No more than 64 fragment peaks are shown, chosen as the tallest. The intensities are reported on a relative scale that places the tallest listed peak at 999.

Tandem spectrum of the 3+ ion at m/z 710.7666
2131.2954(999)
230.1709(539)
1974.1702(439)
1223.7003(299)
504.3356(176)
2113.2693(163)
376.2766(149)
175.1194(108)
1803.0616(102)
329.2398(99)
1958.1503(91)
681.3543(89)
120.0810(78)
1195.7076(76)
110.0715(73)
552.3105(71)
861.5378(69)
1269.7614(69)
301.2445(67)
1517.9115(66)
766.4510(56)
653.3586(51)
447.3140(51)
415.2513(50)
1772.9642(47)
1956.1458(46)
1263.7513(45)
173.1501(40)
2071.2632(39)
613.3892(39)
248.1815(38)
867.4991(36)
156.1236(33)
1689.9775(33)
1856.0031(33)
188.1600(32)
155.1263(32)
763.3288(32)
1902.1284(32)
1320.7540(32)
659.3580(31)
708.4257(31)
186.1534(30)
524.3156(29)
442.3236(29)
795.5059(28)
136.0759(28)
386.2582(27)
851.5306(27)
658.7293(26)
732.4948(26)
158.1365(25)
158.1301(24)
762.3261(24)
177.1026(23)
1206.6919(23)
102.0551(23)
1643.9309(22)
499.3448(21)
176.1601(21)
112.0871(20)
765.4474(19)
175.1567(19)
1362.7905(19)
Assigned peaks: y1 (175.12); y4 (732.49); y5 (861.54); y9 (1517.91); b1 (329.24); b2 (442.32); b3 (499.34); b4 (613.39); b8 (1269.76); a1 (301.24); imm E (102.06); imm R-17 (112.09); whole tag (230.17)
Candidates:
#1 [TMT6plex]-VLGNPK[TMT6plex]SDELK[TMT6plex]SR - probable
Mods: a TMT 6/10/11-plex tag on the N-terminus, a TMT 6/10/11-plex tag on K6 and a TMT 6/10/11-plex tag on K11 | Elemental formula: C85[13C]12H167N22[15N]3O27 | Monoisotopic mass: 2129.2777 Da | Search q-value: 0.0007 | Source protein: Myosin light chain 6B (MYL6B, P14649) | Position in protein: 108-120 | Species: Homo sapiens | Measured neutral mass: 2129.278 Da

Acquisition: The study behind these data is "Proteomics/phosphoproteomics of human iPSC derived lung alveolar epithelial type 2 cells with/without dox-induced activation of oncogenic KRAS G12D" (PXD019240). Taxonomy: Homo sapiens. Experimental condition: strain: iPSC line with NKX2-1 GFP and SFTPC tdTomato reporters; material: iPSC-derived alveolar epithelial type 2 cells; genotype: doxycycline-inducible KRAS G12D in AAVS1; extract: whole proteome; tmt mix: doxycycline vs vehicle. Digestion protease: trypsin. Acquired on Q Exactive HF-X. These are deconvoluted peaks, so an ion of higher charge, the precursor included, can appear at its 1+ m/z.